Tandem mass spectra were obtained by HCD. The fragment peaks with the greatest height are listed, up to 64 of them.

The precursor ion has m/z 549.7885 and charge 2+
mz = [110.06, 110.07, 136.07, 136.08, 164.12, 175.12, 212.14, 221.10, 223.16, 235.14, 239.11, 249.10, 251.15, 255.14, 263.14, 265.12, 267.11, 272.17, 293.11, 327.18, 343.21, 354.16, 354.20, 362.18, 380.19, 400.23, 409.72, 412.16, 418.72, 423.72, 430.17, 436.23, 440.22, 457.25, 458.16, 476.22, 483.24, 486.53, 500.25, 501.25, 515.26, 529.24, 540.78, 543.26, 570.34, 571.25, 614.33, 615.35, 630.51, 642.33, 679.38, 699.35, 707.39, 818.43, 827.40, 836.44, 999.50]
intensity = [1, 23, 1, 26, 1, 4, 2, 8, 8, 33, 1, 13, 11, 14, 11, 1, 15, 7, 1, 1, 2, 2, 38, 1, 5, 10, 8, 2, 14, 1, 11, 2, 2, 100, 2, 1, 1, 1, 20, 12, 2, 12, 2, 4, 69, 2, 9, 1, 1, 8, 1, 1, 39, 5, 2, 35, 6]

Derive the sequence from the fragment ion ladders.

For precursor m/z 549.7885 and charge 2+: neutral mass 1097.562 Da.

Beginning at water plus a proton (19.018), read the y ions from the C-terminus:
y1 175.12: +156.10 = R
y2 272.17: +97.05 = P
y3 343.21: +71.04 = A
y4 400.23: +57.02 = G
y5 457.25: +57.02 = G
y6 570.34: +113.09 = L/I
y7 707.39: +137.05 = H
y8 836.44: +129.05 = E
y9 999.50: +163.06 = Y
Final y -> MH+: 99.07 = V

b series read N-terminus first; origin at a proton (1.007):
b2 263.14: +262.13 = maybe V + Y; order not shown
b4 529.24: +266.10 = maybe E + H; order not shown
b5 642.33: +113.09 = L/I
b6 699.35: +57.02 = G
b(n) 827.40: +128.05 = maybe Q, or A + G; order not shown
Gap from the last b ion to MH+ - H2O: 253.16 = maybe P + R; order not shown

Peptide matched to the spectrum: VYEHLGGAPR, computed mass 1097.562 Da. Note that the steps do not separate L from I.

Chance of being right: 0.99
Ion assignments:
| m/z | ion |
|---|---|
| 110.07 | Imm-H |
| 136.08 | Imm-Y |
| 175.12 | y1 |
| 223.16 | HL-CO internal |
| 235.14 | a2 |
| 239.11 | EH-CO internal |
| 249.10 | EH-H2O internal |
| 251.15 | HL internal |
| 255.14 | y2-NH3 |
| 263.14 | b2 |
| 265.12 | YE-CO internal |
| 267.11 | EH internal |
| 272.17 | y2 |
| 293.11 | YE internal |
| 343.21 | y3 |
| 354.20 | y7^2 |
| 362.18 | EHL-H2O internal |
| 380.19 | EHL internal |
| 400.23 | y4 |
| 409.72 | y8-H2O^2 |
| 412.16 | YEH-H2O internal |
| 418.72 | y8^2 |
| 430.17 | YEH internal |
| 440.22 | y5-NH3 |
| 457.25 | y5 |
| 500.25 | y9^2 |
| 501.25 | a4 |
| 529.24 | b4 |
| 540.78 | precursor-H2O^2 |
| 543.26 | YEHL internal |
| 570.34 | y6 |
| 614.33 | a5 |
| 642.33 | b5 |
| 699.35 | b6 |
| 707.39 | y7 |
| 818.43 | y8-H2O |
| 827.40 | b8 |
| 836.44 | y8 |
| 999.50 | y9 |